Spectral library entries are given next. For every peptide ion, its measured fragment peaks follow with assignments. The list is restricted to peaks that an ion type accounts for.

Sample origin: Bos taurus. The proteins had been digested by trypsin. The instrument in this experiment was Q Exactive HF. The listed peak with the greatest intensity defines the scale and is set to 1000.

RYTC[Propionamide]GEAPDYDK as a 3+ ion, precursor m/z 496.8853
- 129.102(224) = y1-H2O
- 147.112(250) = y1
- 187.071(312) = internal GE
- 213.087(277) = internal PD
- 262.140(169) = y2
- 319.145(660) = y5++
- 320.171(235) = b2
- 421.218(315) = b3
- 425.202(333) = y3
- 491.175(167) = internal PDYD
- 540.227(354) = y4
- 595.265(403) = b4
- 637.280(1000) = y5
- 652.288(417) = b5
- 708.316(375) = y6
- 781.324(897) = b6
Conf.: 0.99

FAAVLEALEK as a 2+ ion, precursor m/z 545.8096
- 84.045(135) = imm. E-H2O
- 84.081(129) = imm. K-NH3
- 86.097(1000) = imm. L/I
- 102.055(110) = imm. E
- 120.081(686) = imm. F
- 129.102(119) = y1-H2O
- 143.118(169) = internal AV-CO
- 147.113(172) = y1
- 171.112(124) = internal AV
- 191.118(244) = a2
- 219.113(266) = b2
- 258.147(48) = y2-H2O
- 290.149(106) = b3
- 460.275(62) = y4
- 702.404(93) = y6
- 872.518(91) = y8
Conf.: 0.98

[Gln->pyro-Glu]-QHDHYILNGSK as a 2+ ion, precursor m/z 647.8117
- 110.071(514) = imm. H
- 129.102(976) = y1-H2O
- 130.086(400) = y1-NH3
- 147.113(1000) = y1
- 234.145(630) = y2
- 249.098(626) = b2
- 291.168(563) = y3
- 364.125(718) = b3
- 405.211(445) = y4
- 473.191(532) = a4
- 501.181(588) = b4
- 518.293(509) = y5
- 631.381(355) = y6
- 636.250(310) = a5
- 638.803(631) = precursor-H2O++
- 639.304(716) = precursor-NH3++
- 664.244(907) = b5
- 777.334(669) = b6
- 794.439(516) = y7
- 890.421(390) = b7
- 931.488(361) = y8
Conf.: 0.99

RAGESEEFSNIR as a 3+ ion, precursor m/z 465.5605
- 102.055(840) = imm. E
- 120.081(1000) = imm. F
- 175.119(451) = y1
- 402.245(353) = y3
- 414.208(473) = b4
- 489.279(969) = y4
- 501.241(322) = b5
- 602.291(256) = a6
- 630.284(807) = b6
- 636.341(657) = y5
- 759.326(499) = b7
- 765.380(248) = y6
Conf.: 0.99

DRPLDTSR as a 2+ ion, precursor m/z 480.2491
- 70.065(178) = imm. P
- 74.060(58) = imm. T
- 86.097(456) = imm. L/I
- 157.107(54) = y1-H2O
- 175.119(321) = y1
- 255.108(304) = b2-NH3
- 272.132(176) = b2
- 344.681(139) = y6++
- 363.198(471) = y3
- 414.220(94) = y7-NH3++
- 422.735(1000) = y7++
- 471.238(127) = precursor-H2O++
- 471.733(189) = precursor-NH3++
- 478.221(66) = y4
- 482.268(89) = b4
- 597.301(215) = b5
- 688.361(376) = y6
Conf.: 0.98

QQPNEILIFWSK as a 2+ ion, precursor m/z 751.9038
- 120.081(168) = imm. F
- 129.102(201) = y1-H2O
- 147.113(170) = y1
- 159.092(165) = imm. W
- 184.108(77) = internal PN-CO
- 212.103(465) = internal PN
- 229.131(99) = a2
- 234.145(421) = y2
- 239.114(713) = b2-H2O
- 240.098(674) = b2-NH3
- 257.124(646) = b2
- 341.145(546) = internal PNE
- 420.223(420) = y3
- 454.229(282) = internal PNEI
- 567.296(971) = y4
- 580.236(264) = b5-NH3
- 623.845(359) = y10++
- 693.320(125) = b6-NH3
- 742.899(501) = precursor-H2O++
- 793.460(482) = y6
- 805.419(181) = b7-H2O
- 906.549(267) = y7
- 918.501(142) = b8-H2O
- 1035.594(204) = y8
- 1065.563(86) = b9-H2O
- 1149.629(161) = y9
- 1246.683(1000) = y10
Conf.: 0.99